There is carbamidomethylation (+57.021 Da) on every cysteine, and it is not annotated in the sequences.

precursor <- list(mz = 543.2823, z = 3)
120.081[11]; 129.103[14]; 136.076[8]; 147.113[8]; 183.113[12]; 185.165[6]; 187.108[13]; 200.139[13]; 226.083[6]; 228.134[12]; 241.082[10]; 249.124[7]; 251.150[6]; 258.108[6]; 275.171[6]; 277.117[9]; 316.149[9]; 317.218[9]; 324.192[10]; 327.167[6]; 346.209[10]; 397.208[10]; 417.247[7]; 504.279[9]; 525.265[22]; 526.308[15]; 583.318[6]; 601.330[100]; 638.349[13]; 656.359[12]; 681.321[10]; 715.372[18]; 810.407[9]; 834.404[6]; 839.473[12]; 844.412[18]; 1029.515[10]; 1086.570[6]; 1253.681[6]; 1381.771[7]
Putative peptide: QVLSDLQENPSAAQK
Chance of being right: 0.99
Modified residues: none
Chemical formula: C68H114N20O26
Theoretical neutral mass: 1626.8213 Da
Matched intensity: 61%
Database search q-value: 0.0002
Observed mass: 1626.825 Da
Order not fixed by the main ion series: Q1-V2, L3-L6
Peak annotations:
  601.330 y6
  525.265 b5-H2O
  715.372 y7
  844.412 y8
  129.103 y1-H2O
  200.139 a2
  638.349 b6-H2O
  228.134 b2
  656.359 b6
  346.209 y3
  324.192 b3-NH3
  504.279 y5
  316.149 int. LSD
  147.113 y1
  417.247 y4
  258.108 int. QE
  327.167 int. PSAA
  583.318 y6-H2O
  275.171 y2

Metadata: Taxon: Arabidopsis thaliana. Conditions of this sample: strain: Col-0; material: root; treatment: biotin 150 µM, 1 h; extract: streptavidin pull-down of biotinylated proteins. The protein sample was treated with trypsin for digestion. Measurements were performed with Q Exactive HF as the instrument. Peaks come from MaxQuant's processed lists, in which most multiply charged fragments are given as 1+.